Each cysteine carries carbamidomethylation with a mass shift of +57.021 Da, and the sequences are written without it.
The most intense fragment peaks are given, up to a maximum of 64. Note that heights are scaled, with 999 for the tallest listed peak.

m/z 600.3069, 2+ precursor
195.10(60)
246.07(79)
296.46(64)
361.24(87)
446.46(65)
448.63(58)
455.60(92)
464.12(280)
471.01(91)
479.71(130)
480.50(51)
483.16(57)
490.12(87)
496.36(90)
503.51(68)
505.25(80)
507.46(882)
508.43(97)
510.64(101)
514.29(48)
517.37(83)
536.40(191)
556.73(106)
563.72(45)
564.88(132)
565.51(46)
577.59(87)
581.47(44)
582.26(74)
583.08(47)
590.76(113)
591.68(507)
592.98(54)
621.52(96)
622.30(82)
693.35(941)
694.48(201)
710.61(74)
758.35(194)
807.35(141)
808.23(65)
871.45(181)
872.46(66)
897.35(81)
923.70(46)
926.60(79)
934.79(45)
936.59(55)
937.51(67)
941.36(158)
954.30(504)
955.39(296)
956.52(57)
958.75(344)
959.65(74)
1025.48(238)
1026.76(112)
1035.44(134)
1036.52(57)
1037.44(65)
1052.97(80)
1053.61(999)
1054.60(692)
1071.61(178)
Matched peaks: 246.07: y2 +VK; 507.46: y4 +NF; 758.35: y6 +ND[+21.9819]; 871.45: y7 +L; 958.75: y8 +S; 479.71: y8^2; 1071.61: y9 +I; 536.40: y9^2; 564.88: y10^2 +G; 693.35: b7; 807.35: b8 +N; 954.30: b9 +F; 1053.61: b10 +V; 936.59: b9-18; 937.51: b9-17; 1035.44: b10-18; 591.68: precursor-18^2; 508.43: y4 isotope; 694.48: b7 isotope; 808.23: b8 isotope; 872.46: y7 isotope; 955.39: b9 isotope; 959.65: y8 isotope; 1054.60: b10 isotope
Ranking:
1. AGISLNDNFVK and a sodium ion in place of a proton (+21.982 Da), position not fixed by the fragments	fairly confident, 90%
Protein: Glyceraldehyde-3-phosphate dehydrogenase (M408DRAFT_18364, A0A0C3AAA3)
Observed mass: 1198.599 Da

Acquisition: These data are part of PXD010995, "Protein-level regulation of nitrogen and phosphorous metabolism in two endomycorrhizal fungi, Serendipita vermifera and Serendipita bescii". Sample origin: Serendipita vermifera MAFF 305830. Experimental condition: method: 2D LC-MS/MS, LTQ Orbitrap. Protein cleavage by trypsin. Fragment tolerance: 0.5 m/z.